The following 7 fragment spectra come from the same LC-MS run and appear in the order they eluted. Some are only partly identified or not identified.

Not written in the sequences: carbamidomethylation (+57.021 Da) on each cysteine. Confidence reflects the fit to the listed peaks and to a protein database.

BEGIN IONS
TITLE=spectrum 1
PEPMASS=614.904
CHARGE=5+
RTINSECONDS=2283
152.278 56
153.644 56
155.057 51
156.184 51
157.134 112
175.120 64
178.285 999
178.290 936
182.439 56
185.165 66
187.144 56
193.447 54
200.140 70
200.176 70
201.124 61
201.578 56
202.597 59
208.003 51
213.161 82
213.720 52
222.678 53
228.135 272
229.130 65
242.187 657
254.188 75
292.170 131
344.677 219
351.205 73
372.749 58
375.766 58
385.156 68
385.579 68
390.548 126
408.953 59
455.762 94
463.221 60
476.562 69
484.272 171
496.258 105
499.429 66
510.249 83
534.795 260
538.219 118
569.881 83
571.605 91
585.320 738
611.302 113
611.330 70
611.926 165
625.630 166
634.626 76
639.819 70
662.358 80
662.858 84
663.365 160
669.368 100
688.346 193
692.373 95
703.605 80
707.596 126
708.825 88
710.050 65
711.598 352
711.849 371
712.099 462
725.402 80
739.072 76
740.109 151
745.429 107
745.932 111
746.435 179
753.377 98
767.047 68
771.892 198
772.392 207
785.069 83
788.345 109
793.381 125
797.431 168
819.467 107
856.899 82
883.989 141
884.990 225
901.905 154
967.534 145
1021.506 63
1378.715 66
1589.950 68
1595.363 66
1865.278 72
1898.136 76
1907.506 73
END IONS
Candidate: INPEAN[Deamidated]HEHVCLLGCGVTTGIGAVHNTAK
Chance of being right: 75%
Other candidates: none of these (confidence 25%)
Explained peaks:
| m/z | ion |
|---|---|
| 200.140 | a2 |
| 201.124 | y2-NH3 |
| 228.135 | b2 |
| 390.548 | y12+++ |
| 455.762 | y9++ |
| 484.272 | y10++ |
| 510.249 | b13+++ |
| 534.795 | y11++ |
| 585.320 | y12++ |
| 611.302 | parent-H2O^5 |
| 634.626 | b17+++ |
| 663.365 | y14++ |
| 669.368 | y6 |
| 771.892 | y16++ |
| 772.392 | y16++ iso1 |
| 793.381 | b14++ |
| 797.431 | y8 |
| 901.905 | b16++ |
| 967.534 | y10 |

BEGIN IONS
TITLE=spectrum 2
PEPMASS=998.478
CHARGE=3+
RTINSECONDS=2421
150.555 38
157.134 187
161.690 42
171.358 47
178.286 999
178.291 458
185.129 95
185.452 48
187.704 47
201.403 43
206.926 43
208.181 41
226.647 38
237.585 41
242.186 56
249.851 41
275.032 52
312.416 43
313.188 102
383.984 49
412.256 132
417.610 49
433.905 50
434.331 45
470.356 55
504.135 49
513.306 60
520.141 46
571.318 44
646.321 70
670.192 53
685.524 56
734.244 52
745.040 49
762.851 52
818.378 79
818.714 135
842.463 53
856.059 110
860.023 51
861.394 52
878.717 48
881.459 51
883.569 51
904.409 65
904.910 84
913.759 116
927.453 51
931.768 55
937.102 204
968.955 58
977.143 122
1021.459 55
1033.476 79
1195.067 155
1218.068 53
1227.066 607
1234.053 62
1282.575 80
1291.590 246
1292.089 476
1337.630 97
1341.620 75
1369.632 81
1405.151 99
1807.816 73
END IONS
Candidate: AIAGVEPYQEKPGEEYM[Oxidation]NEAQLAHFR
Chance of being right: 90%
Explained peaks:
| m/z | ion |
|---|---|
| 157.134 | a2 |
| 185.129 | b2 |
| 313.188 | b4 |
| 412.256 | b5 |
| 646.321 | int PYQEK |
| 762.851 | y12++ |
| 842.463 | y7 |
| 904.409 | y15++ |
| 904.910 | y15++ iso1 |
| 937.102 | y24+++ |
| 977.143 | parent-CH4SO+++ |
| 1195.067 | y20-CH4SO++ |
| 1218.068 | y20-H2O++ |
| 1227.066 | y20++ |
| 1282.575 | y21-H2O++ |
| 1291.590 | y21++ |
| 1292.089 | y21++ iso1 |
| 1337.630 | y23-CH4SO++ |
| 1369.632 | y23++ |
| 1405.151 | y24++ |
| 1807.816 | y15 |

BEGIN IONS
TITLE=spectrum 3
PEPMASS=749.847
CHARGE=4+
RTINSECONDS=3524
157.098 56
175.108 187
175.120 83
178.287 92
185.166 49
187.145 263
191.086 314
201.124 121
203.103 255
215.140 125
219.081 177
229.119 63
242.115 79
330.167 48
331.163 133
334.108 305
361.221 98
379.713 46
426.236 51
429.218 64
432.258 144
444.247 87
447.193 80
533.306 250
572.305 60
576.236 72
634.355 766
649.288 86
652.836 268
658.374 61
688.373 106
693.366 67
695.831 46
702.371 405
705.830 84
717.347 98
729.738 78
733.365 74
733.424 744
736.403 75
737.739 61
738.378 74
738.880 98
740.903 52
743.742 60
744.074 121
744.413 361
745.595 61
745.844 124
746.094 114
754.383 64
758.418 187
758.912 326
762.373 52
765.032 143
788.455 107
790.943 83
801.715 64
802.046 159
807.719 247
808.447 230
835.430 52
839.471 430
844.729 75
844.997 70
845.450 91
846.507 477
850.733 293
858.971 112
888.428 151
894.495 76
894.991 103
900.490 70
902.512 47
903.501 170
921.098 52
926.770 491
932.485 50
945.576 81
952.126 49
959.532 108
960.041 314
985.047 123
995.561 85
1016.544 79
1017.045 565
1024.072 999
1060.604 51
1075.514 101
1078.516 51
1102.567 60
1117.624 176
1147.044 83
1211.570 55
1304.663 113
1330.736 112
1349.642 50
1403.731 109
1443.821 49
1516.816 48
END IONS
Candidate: SMDLEQE[Methyl]CE[Methyl]QLREELNETNSETKR
Chance of being right: 10%
Other candidates: SMDLEQE[Methyl]CEQLRE[Methyl]ELNETNSETKR (confidence 10%); SMDLEQE[Methyl]CEQLREE[Methyl]LNETNSETKR (confidence 10%); none of these (confidence 70%)
Positional isomers that this scan does not fully resolve.
Explained peaks, assuming the first:
| m/z | ion |
|---|---|
| 175.120 | y1 |
| 191.086 | a2 |
| 219.081 | b2 |
| 334.108 | b3 |
| 447.193 | b4 |
| 533.306 | y4 |
| 576.236 | b5 |
| 717.347 | y17+++ |
| 745.595 | parent-NH3++++ |
| 745.844 | parent-NH3++++ iso1 |
| 746.094 | parent-NH3++++ iso2 |
| 765.032 | y18+++ |
| 807.719 | y19+++ |
| 835.430 | y7 |
| 850.733 | y20+++ |
| 888.428 | y21+++ |
| 926.770 | y22+++ |
| 1075.514 | y17++ |
| 1078.516 | y9 |
| 1147.044 | y18++ |

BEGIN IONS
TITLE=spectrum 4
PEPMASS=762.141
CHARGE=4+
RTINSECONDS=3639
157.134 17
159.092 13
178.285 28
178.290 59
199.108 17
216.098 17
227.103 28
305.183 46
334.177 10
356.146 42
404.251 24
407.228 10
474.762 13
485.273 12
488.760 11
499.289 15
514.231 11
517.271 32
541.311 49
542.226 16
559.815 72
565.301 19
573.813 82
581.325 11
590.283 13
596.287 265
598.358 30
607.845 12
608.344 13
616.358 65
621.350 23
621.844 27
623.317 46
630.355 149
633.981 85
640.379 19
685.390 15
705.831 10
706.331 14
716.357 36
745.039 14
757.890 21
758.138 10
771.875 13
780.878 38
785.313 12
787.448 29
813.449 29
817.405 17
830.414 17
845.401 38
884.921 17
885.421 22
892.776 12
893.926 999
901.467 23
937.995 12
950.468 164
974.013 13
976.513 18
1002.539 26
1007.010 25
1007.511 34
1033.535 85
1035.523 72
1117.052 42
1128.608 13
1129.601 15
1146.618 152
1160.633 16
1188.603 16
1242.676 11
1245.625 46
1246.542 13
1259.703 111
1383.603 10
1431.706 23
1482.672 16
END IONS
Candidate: VKNE[Methyl]LSQYGILPEEWGGESQFVHVSAK
Chance of being right: 80%
Other candidates: VK[Methyl]NELSQYGILPEEWGGESQFVHVSAK (confidence 10%)
Positional isomers that this scan does not fully resolve.
Explained peaks, assuming the first:
| m/z | ion |
|---|---|
| 159.092 | Imm-W |
| 199.108 | int PE-CO |
| 216.098 | int SQ |
| 227.103 | int PE |
| 305.183 | y3 |
| 334.177 | int YGI |
| 356.146 | int PEE |
| 404.251 | y4 |
| 407.228 | b7++ |
| 485.273 | b4 |
| 488.760 | b8++ |
| 499.289 | int KNE[Methyl]L |
| 517.271 | b9++ |
| 541.311 | y5 |
| 542.226 | int PEEW |
| 565.301 | b10-NH3++ |
| 573.813 | b10++ |
| 596.287 | y16+++ |
| 598.358 | b5 |
| 621.350 | b11-H2O++ |
| 621.844 | b11-NH3++ |
| 623.317 | y12++ |
| 630.355 | b11++ |
| 633.981 | y17+++ |
| 640.379 | y6 |
| 685.390 | b6 |
| 716.357 | y13++ |
| 745.039 | y20+++ |
| 757.890 | parent-NH3++++ |
| 758.138 | parent-NH3++++ iso1 |
| 771.875 | y14-H2O++ |
| 780.878 | y14++ |
| 787.448 | y7 |
| 813.449 | b7 |
| 845.401 | y15++ |
| 884.921 | y16-H2O++ |
| 885.421 | y16-H2O++ iso1 |
| 893.926 | y16++ |
| 950.468 | y17++ |
| 976.513 | b8 |
| 1002.539 | y9 |
| 1007.010 | y18++ |
| 1007.511 | y18++ iso1 |
| 1033.535 | b9 |
| 1035.523 | y19++ |
| 1117.052 | y20++ |
| 1128.608 | b10-H2O |
| 1129.601 | b10-NH3 |
| 1146.618 | b10 |
| 1188.603 | y11 |
| 1242.676 | b11-NH3 |
| 1245.625 | y12 |
| 1259.703 | b11 |
| 1431.706 | y13 |

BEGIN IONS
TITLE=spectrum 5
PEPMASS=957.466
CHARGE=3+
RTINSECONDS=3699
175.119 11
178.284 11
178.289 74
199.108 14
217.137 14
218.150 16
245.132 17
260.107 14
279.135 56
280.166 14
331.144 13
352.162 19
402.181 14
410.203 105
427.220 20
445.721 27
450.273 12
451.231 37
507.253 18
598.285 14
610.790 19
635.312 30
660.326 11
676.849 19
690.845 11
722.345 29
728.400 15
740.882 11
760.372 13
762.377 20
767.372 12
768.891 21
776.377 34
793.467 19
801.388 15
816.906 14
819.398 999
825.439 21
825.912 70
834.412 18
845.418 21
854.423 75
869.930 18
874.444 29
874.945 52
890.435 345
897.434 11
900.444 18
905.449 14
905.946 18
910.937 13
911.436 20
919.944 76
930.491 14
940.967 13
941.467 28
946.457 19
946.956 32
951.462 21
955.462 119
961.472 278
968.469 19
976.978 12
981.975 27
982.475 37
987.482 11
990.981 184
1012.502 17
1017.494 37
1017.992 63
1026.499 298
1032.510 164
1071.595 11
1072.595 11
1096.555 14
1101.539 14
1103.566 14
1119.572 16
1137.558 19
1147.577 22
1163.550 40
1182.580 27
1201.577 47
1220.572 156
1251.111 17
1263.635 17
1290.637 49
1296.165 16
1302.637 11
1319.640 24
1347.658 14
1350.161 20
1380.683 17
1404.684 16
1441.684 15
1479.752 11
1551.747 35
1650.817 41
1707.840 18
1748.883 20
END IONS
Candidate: GNPTVEAEVHLE[Methyl]GGFVGMAAAPSGASTGSR
Chance of being right: 90%
Explained peaks:
| m/z | ion |
|---|---|
| 175.119 | y1 |
| 199.108 | int PT |
| 260.107 | int GMA |
| 331.144 | int GMAA |
| 352.162 | b4-H2O |
| 410.203 | y9++ |
| 427.220 | int PTVE |
| 445.721 | y10++ |
| 451.231 | b5-H2O |
| 507.253 | y5 |
| 598.285 | b6 |
| 610.790 | y14++ |
| 635.312 | y7 |
| 660.326 | y15++ |
| 722.345 | y8 |
| 767.372 | b15-H2O++ |
| 776.377 | b15++ |
| 801.388 | y9-H2O |
| 816.906 | b16-H2O++ |
| 819.398 | y9 |
| 825.912 | b16++ |
| 845.418 | b17-H2O++ |
| 854.423 | b17++ |
| 890.435 | y10 |
| 897.434 | b9 |
| 900.444 | y28+++ |
| 910.937 | b18-H2O++ |
| 911.436 | b18-NH3++ |
| 919.944 | b18++ |
| 946.457 | b19-H2O++ |
| 946.956 | b19-NH3++ |
| 951.462 | parent-H2O+++ |
| 955.462 | b19++ |
| 961.472 | y11 |
| 981.975 | b20-H2O++ |
| 982.475 | b20-NH3++ |
| 987.482 | y21++ |
| 990.981 | b20++ |
| 1017.494 | b21-H2O++ |
| 1017.992 | b21-NH3++ |
| 1026.499 | b21++ |
| 1032.510 | y12 |
| 1101.539 | y23++ |
| 1147.577 | b11 |
| 1163.550 | y13 |
| 1182.580 | b25++ |
| 1201.577 | y25++ |
| 1220.572 | y14 |
| 1251.111 | y26++ |
| 1290.637 | b12 |
| 1319.640 | y15 |
| 1347.658 | b13 |
| 1350.161 | y28++ |
| 1404.684 | b14 |
| 1551.747 | b15 |
| 1650.817 | b16 |
| 1707.840 | b17 |

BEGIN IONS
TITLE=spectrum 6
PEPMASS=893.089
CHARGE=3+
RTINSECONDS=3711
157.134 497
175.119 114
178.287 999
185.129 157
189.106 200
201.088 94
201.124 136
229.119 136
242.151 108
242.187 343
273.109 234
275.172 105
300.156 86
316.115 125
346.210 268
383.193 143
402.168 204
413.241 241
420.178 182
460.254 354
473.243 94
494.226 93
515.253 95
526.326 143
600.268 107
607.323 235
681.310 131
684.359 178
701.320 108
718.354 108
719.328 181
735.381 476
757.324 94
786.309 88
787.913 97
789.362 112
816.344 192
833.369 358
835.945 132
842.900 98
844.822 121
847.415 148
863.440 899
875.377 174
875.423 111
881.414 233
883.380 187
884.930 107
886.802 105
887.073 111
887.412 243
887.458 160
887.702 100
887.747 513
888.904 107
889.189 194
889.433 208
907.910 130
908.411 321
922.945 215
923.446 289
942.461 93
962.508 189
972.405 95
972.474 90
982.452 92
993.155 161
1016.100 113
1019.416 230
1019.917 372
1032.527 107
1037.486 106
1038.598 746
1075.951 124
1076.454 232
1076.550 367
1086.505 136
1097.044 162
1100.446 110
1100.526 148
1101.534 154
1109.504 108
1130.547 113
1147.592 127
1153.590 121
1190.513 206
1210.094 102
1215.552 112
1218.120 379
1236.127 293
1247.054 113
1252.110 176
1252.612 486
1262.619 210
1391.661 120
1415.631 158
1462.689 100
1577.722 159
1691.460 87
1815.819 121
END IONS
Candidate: E[Methyl]EFLADNPGIDAEDANVQQFNAQK
Chance of being right: 45%
Other candidates: EE[Methyl]FLADNPGIDAEDANVQQFNAQK (confidence 45%)
Positional isomers that this scan does not fully resolve.
Explained peaks, assuming the first:
| m/z | ion |
|---|---|
| 273.109 | b2 |
| 275.172 | y2 |
| 300.156 | int LAD |
| 316.115 | int DAE |
| 346.210 | y3 |
| 383.193 | int PGID |
| 402.168 | b3-H2O |
| 420.178 | b3 |
| 460.254 | y4 |
| 473.243 | y8-NH3++ |
| 515.253 | b4-H2O |
| 607.323 | y5 |
| 701.320 | b6-H2O |
| 718.354 | y6-NH3 |
| 719.328 | b6 |
| 735.381 | y6 |
| 789.362 | y14++ |
| 816.344 | b7-NH3 |
| 833.369 | b7 |
| 863.440 | y7 |
| 887.412 | parent-NH3+++ |
| 887.747 | parent-NH3+++ iso1 |
| 922.945 | y17++ |
| 923.446 | y17++ iso1 |
| 962.508 | y8 |
| 1037.486 | y19++ |
| 1076.550 | y9 |
| 1100.526 | b10 |
| 1101.534 | b10 iso1 |
| 1147.592 | y10 |
| 1215.552 | b11 |
| 1262.619 | y11 |
| 1391.661 | y12 |
| 1415.631 | b13 |
| 1462.689 | y13 |
| 1577.722 | y14 |

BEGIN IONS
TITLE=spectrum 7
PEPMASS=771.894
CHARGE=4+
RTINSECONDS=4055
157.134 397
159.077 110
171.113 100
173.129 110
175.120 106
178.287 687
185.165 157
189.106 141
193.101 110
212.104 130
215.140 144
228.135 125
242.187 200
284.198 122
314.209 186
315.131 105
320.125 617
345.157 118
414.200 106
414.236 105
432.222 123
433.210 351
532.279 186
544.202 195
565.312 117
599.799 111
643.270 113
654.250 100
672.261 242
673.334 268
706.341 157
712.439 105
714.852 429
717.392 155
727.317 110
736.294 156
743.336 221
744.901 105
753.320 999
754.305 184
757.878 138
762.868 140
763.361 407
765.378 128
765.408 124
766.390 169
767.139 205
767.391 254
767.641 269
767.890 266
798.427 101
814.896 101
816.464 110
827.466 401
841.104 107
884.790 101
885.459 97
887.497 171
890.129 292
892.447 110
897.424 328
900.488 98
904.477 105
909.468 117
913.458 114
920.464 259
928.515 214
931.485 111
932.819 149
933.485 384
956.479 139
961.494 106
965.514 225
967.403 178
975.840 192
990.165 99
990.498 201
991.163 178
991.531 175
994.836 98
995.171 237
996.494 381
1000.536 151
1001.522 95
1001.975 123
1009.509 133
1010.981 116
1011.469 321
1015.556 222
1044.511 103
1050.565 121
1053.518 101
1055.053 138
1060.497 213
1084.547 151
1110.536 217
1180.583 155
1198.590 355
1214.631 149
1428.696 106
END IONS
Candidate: TGEQFERPVTVGYMYMLKLNHLVDDK isolated at M+1
Chance of being right: 30%
Other candidates: YTAGSGDPLEHESVKAVTAEVEAALGNRGR (confidence 15%); none of these (confidence 55%)
The fragments do not clearly separate these candidates.
Explained peaks, assuming the first:
| m/z | ion |
|---|---|
| 159.077 | b2 |
| 744.901 | y12++ |
| 767.139 | parent-H2O++++ |
| 767.391 | parent-NH3++++ |
| 767.641 | parent-NH3++++ iso1 |
| 767.890 | parent-NH3++++ iso2 |
| 841.104 | y21+++ |
| 890.129 | y22+++ |
| 920.464 | y15++ |
| 932.819 | y23+++ |
| 961.494 | y16-NH3++ |
| 975.840 | y24+++ |
| 994.836 | y25+++ |
| 995.171 | y25+++ iso1 |
| 1001.975 | b17++ |
| 1044.511 | b9 |

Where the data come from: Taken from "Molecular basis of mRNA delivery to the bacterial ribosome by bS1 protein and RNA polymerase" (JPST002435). organism=Escherichia coli. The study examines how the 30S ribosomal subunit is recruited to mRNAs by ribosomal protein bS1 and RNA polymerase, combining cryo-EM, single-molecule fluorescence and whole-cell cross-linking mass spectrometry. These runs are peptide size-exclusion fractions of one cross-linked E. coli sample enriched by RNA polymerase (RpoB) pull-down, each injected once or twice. The sample: fraction: peptide SEC fraction 7. The enzyme used for digestion was trypsin. Tandem mass spectra were obtained on Orbitrap Fusion Lumos by means of HCD fragmentation.